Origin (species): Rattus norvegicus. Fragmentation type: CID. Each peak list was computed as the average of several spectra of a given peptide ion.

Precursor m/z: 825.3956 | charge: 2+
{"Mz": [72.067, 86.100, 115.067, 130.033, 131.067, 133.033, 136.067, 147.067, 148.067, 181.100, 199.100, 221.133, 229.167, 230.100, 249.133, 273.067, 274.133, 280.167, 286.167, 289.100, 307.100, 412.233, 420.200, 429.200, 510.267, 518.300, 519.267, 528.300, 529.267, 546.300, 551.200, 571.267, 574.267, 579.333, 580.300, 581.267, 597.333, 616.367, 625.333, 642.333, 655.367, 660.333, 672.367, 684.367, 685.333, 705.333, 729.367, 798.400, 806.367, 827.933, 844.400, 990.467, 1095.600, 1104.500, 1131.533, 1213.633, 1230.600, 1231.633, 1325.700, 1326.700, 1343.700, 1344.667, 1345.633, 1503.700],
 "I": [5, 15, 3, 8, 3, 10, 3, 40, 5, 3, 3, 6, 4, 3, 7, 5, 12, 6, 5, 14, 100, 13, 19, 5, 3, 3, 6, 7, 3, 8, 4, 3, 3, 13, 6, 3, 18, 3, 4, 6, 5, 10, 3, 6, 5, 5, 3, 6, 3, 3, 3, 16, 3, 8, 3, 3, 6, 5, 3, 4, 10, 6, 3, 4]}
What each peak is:
m/z 307.10: y_2
m/z 420.20: y_3
m/z 519.27: y_4
m/z 705.33: y_6
m/z 806.37: y_7
m/z 990.47: y_9
m/z 1104.50: y_10
m/z 249.13: b_2
m/z 546.30: b_5
m/z 660.33: b_6
m/z 844.40: b_8
m/z 1131.53: b_11
m/z 1230.60: b_12
m/z 1343.70: b_13
m/z 1503.70: b_14
m/z 289.10: y_2-H2O
m/z 429.20: b_4-H2O
m/z 528.30: b_5-H2O
m/z 642.33: b_6-H2O
m/z 1325.70: b_13-H2O
m/z 1326.70: b_13-NH3
m/z 221.13: a_2
m/z 518.30: a_5
m/z 571.27: PSTGEV internal
Assignment: TFPTVNPSTGEVIC(+57.02)Q
Reliability: very high, 99%
Not ruled out: -
Mods: carbamidomethylation on C14
Share of listed intensity explained: 50%
Protein's organism: Rattus norvegicus